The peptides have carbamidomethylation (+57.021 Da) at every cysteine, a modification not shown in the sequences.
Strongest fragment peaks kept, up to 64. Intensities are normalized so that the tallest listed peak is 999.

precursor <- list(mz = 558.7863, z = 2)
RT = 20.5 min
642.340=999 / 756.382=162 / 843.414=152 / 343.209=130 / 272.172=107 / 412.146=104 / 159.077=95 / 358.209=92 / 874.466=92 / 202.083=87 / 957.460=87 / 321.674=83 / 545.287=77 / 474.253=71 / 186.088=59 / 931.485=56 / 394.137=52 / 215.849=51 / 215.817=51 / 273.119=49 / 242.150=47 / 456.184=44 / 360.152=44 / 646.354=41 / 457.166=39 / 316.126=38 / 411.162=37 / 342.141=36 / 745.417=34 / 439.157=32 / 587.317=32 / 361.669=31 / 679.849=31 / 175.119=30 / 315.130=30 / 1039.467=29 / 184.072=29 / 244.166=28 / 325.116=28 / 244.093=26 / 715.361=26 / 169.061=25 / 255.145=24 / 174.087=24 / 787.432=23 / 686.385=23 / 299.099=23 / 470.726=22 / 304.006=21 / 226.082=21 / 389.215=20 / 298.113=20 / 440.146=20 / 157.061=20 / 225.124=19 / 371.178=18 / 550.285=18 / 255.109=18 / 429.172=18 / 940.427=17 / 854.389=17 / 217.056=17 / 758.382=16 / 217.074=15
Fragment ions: 389.215 = y4, 646.354 = y7 +SAV, 745.417 = y8 +V, 874.466 = y9 +E, 931.485 = y10 +G, 186.088 = b2 +GQ, 169.061 = b2-NH3, 226.082 = b3-NH3
First choice: GQGEVSAVANGK, probability 90%
Calculated monoisotopic mass: 1115.5571 Da
Cleavages seen: 5 of 11
Precursor neutral mass: 1115.558 Da
Apparently also in the isolation window: SANSNPAMAPR [z=2] - 159.077 = b2, 175.119 = y1, 272.172 = y2, 273.119 = b3, 343.209 = y3, 360.152 = b4, 474.253 = y4, 545.287 = y5, 642.340 = y6, 756.382 = y7, 843.414 = y8, 957.460 = y9

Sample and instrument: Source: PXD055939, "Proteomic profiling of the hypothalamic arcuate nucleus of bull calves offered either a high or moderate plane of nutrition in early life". Derived from Bos taurus. Recorded for this sample: material: hypothalamic arcuate nucleus. Digested with trypsin. Mass spectrometer Q Exactive HF, fragmentation HCD.